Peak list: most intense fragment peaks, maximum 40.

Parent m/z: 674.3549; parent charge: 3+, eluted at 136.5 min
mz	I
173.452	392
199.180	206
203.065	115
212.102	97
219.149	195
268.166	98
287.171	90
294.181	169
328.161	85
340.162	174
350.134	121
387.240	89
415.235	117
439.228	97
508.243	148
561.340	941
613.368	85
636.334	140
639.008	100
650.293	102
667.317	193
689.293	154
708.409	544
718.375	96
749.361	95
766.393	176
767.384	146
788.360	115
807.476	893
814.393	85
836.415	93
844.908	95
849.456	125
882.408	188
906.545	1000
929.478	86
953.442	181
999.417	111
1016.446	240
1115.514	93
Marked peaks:
294.181,y2 +FK
561.340,y5 +PGI
708.409,y6 +F
807.476,y7 +V
906.545,y8 +V
203.065,b2 +SD
350.134,b3 +F
689.293,b6 +PNQ
788.360,b7 +V
1016.446,b9 +NN
1115.514,b10 +V
999.417,b9-NH3
212.102,internal PN
268.166,internal PGI
328.161,internal VNN
340.162,internal PNQ
415.235,internal FPGI
439.228,internal PNQV
667.317,internal PNQVNN
Sequence: SDFPNQVNNVVVFPGIFK
Conf.: confident
Mods: none | Theoretical neutral mass: 2020.0418 Da | Precursor mass error: +0.5 ppm | Intensity explained: 65% | Bond coverage: 10 of 17 | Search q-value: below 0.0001

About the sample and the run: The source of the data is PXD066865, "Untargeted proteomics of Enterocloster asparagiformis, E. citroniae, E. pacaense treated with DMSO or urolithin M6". Digestion enzyme: trypsin. The data come from Orbitrap Fusion.